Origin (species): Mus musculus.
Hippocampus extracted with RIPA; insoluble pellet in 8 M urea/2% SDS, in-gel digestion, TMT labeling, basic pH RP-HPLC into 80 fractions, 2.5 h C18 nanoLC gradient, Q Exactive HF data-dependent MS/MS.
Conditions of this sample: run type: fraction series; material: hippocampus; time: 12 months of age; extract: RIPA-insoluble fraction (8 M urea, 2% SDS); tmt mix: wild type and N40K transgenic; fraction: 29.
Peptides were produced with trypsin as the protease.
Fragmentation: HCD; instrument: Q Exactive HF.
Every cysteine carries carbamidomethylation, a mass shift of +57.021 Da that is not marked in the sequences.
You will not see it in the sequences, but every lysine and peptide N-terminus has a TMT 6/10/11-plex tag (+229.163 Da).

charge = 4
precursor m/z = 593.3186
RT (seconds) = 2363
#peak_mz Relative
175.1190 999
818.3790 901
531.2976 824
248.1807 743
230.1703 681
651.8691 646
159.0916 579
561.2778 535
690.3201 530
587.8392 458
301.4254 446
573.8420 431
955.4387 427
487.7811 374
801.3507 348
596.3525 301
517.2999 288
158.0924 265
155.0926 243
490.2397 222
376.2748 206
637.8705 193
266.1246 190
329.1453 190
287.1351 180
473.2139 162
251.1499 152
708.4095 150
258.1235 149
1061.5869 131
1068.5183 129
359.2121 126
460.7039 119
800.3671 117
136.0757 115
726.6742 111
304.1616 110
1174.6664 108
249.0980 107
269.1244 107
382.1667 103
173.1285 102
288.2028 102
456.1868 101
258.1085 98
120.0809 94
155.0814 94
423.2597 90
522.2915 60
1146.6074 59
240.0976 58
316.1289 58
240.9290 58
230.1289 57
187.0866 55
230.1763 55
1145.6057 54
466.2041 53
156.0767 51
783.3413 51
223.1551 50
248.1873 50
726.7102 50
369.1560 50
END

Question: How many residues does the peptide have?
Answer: The peptide has 15 residues.

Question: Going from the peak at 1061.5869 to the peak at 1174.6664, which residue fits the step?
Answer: A difference of 113.0795 is observed; it matches leucine or isoleucine (L/I), residue mass 113.0841.

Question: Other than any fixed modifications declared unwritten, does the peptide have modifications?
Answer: Nope.

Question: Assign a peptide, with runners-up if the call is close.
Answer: EKEESLQLHQEAWER
P(correct): 0.99

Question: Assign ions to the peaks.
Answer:
175.12 y1
818.38 y6
531.30 b5²⁺
230.17 tag ion
651.87 b7²⁺
159.09 Imm-W
561.28 y4
690.32 y5
587.84 b6²⁺
955.44 y7
487.78 b4²⁺
801.35 y6-NH3
158.09 y1-NH3
490.24 y3
266.12 internal HQ
329.15 internal QEA
287.14 y2-NH3
473.21 y3-NH3
251.15 internal LH
708.41 b8²⁺
258.12 internal AW
1061.59 b5
1068.52 y8
359.21 b1
800.37 y6-H2O
304.16 y2
1174.67 b6
258.11 internal QE
423.26 b3²⁺
522.29 b5-H2O²⁺
240.10 internal QE-H2O
316.13 internal WE
230.13 internal AW-CO
466.20 internal HQEA
223.16 internal LH-CO

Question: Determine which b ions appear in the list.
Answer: b1, b3, b4, b5, b6, b7 and b8.

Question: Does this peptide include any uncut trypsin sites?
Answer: 1 missed, following K2.

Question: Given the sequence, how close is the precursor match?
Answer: The m/z should be 593.3168 in theory, so the error is +3.0 ppm.